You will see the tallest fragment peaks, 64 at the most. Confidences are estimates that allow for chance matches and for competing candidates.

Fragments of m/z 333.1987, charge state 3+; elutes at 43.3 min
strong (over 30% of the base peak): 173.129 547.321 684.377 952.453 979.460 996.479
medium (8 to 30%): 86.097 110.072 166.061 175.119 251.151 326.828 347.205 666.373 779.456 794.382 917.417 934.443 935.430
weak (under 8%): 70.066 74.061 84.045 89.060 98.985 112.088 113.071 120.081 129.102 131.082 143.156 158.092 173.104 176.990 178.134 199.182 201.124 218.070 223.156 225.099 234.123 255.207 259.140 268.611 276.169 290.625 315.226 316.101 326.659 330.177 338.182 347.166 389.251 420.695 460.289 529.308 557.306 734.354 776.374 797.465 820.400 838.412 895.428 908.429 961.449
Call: SLIHSIATR
Chance of being right: 99%
Not ruled out: nothing close
Theoretical neutral mass: 996.5716 Da
Precursor error: +2.6 ppm
Bond coverage: 7 of 8
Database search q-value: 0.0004
Source protein: Mediator of RNA polymerase II transcription subunit 23 (MED23, Q9ULK4)
Species: Homo sapiens
Order taken from the database: S1-L2
Peak assignments: 74.061 [imm(T)] | 86.097 [imm(L/I)] | 110.072 [imm(H)] | 112.088 [imm(R-17)] | 158.092 [y1-17] | 173.129 [a2] | 175.119 [y1] | 201.124 [b2] | 223.156 [IH-28 internal] | 225.099 [HS internal] | 251.151 [IH internal] | 259.140 [y2-17] | 276.169 [y2] | 330.177 [y3-17] | 338.182 [IHS internal] | 347.205 [y3] | 460.289 [y4] | 529.308 [y5-18] | 547.321 [y5] | 666.373 [y6-18] | 684.377 [y6] | 779.456 [y7-18] | 797.465 [y7]

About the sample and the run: The sample originates from Homo sapiens. Conditions of this sample: extract: MHC class I immunoprecipitated peptides. Protease treatment was omitted before the peptides were measured. Measured on orbitrap.